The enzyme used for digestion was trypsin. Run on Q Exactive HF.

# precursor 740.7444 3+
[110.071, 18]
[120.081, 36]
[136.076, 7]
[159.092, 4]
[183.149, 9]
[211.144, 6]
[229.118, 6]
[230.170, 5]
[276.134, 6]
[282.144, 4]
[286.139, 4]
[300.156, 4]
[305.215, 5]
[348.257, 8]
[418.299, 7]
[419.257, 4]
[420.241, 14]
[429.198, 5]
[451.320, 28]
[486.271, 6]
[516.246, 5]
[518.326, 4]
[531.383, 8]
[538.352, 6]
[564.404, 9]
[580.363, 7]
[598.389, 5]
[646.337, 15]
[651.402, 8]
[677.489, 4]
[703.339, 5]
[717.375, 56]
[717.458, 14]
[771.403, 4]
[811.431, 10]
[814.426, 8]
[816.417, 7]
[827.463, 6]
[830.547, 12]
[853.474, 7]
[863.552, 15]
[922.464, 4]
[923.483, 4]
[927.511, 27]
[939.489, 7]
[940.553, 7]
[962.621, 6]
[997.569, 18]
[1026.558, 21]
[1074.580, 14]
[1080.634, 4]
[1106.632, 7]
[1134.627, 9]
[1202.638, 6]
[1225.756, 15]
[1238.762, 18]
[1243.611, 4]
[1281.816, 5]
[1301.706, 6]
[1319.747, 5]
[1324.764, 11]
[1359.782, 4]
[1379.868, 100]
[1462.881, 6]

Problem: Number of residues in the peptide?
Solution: A total of 16 residues.

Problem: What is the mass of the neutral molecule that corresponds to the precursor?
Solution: 2219.211 Da, found by subtracting 1.00728 from the m/z and multiplying the difference by 3.

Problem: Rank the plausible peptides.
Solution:
1) (tmtpro)-LLWLFGC(cam)PLLQDDVAR (prob. 99%)

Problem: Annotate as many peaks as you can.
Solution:
| m/z | ion |
|---|---|
| 120.081 | immonium F |
| 159.092 | immonium W |
| 305.215 | intact tag |
| 418.299 | b(1)+ |
| 531.383 | b(2)+ |
| 703.339 | y(6)+ |
| 717.458 | b(3)+ |
| 816.417 | y(7)+ |
| 830.547 | b(4)+ |
| 1026.558 | y(9)+ |
| 1243.611 | y(11)+ |

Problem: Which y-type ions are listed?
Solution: y6, y7, y9 and y11.

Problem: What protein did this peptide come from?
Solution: Phosphoribosylformylglycinamidine synthase (Pfas, D4AB17), residues 60 to 75; number of other genes with the same peptide: 1.

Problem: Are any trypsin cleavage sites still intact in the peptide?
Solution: It has none.